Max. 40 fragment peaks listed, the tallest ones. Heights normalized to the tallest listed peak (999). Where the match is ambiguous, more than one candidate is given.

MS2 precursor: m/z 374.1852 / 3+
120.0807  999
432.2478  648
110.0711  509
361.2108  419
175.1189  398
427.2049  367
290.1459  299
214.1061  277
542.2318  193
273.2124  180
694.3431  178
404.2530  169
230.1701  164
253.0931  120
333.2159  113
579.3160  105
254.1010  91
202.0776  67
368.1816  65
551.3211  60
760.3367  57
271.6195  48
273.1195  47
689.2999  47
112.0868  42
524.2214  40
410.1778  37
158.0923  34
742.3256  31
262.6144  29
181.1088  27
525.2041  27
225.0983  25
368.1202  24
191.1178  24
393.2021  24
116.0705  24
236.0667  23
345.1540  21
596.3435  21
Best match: [+229.1629]-MAFDHDR
Conf.: very strong, 99%
Competing matches: none close
Modifications: a TMT 6/10/11-plex tag on the N-terminus | Formula: C45[13C]4H74N13[15N]O14S | Calculated monoisotopic mass: 1119.5334 Da | Intensity explained: 92% | Cleavages seen: 6 of 6 | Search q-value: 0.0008 | Observed mass: 1119.534 Da | Residues whose order the peaks leave open: none
Ion assignments:
- 110.0711: immonium H
- 112.0868: immonium R-NH3
- 120.0807: immonium F
- 158.0923: y(1)-NH3
- 175.1189: y(1)
- 214.1061: y(3)²⁺
- 225.0983: int(DH-CO)
- 230.1701: cleaved tag
- 253.0931: int(DH)
- 262.6144: y(4)-H2O²⁺
- 271.6195: y(4)²⁺
- 273.1195: y(2)-NH3
- 290.1459: y(2)
- 333.2159: a(1)
- 345.1540: y(5)²⁺
- 361.2108: b(1)
- 368.1202: int(DHD)
- 368.1816: parent-H2O³⁺
- 404.2530: a(2)
- 410.1778: y(3)-NH3
- 427.2049: y(3)
- 432.2478: b(2)
- 524.2214: y(4)-H2O
- 525.2041: y(4)-NH3
- 542.2318: y(4)
- 551.3211: a(3)
- 579.3160: b(3)
- 689.2999: y(5)
- 694.3431: b(4)
- 742.3256: y(6)-H2O
- 760.3367: y(6)

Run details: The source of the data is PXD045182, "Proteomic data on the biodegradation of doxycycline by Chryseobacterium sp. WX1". Taxonomy: Chryseobacterium sp. P567. Experimental condition: strain: WX1; material: cells; time: 24 h; medium: doxycycline degradation medium. Cleaved with trypsin. Instrument used: Orbitrap Exploris 480. Fragmentation used: HCD.